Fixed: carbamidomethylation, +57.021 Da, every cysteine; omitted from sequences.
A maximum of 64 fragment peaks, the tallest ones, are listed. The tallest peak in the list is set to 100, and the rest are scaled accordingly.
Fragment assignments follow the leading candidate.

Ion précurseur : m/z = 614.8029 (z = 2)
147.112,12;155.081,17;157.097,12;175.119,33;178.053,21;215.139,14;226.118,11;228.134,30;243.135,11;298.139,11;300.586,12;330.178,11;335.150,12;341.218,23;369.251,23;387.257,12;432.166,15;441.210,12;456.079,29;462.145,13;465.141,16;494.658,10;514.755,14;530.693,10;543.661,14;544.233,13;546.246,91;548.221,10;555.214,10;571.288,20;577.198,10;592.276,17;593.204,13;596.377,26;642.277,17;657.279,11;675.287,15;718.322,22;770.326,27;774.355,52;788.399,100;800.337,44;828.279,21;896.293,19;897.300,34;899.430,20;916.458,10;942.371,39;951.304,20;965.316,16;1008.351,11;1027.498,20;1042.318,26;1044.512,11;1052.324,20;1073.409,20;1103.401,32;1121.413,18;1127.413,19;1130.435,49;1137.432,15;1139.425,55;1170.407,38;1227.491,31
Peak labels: 147.112 is y1 | 592.276 is y5 | 788.399 is y7 | 916.458 is y8 | 1044.512 is y9 | 571.288 is y10++ | 441.210 is b4 | 899.430 is y8-NH3 | 1027.498 is y9-NH3 | 157.097 is a2
Interpretation: SPQQPVCVADK (very high)
Modified residues: only the fixed ones
Chemical formula: C51H85N15O18S
Monoisotopic mass: 1227.5918 Da
Error: -0.4 ppm
Explained intensity: 16%
Cleavages seen: 6 of 10
From protein: Ribosomal RNA processing protein 36 homolog (Rrp36, Q3UFY0)
Position in protein: 66-76
Residues whose order the peaks leave open: P5-V6, C7-D10

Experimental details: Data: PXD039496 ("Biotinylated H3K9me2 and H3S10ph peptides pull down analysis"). Sample source (organism): Mus musculus. Sample details: strain: EGFP-SSC cell line; material: spermatogonial stem cell lysate; treatment: H3S10ph peptide bait; time: 48 h differentiation co-culture; extract: biotin-streptavidin peptide pull-down, on-bead digest. For digestion, trypsin was used. The measurements were made on Orbitrap Fusion Lumos. Where isotope peaks gave a fragment's charge, it was converted to its singly charged m/z.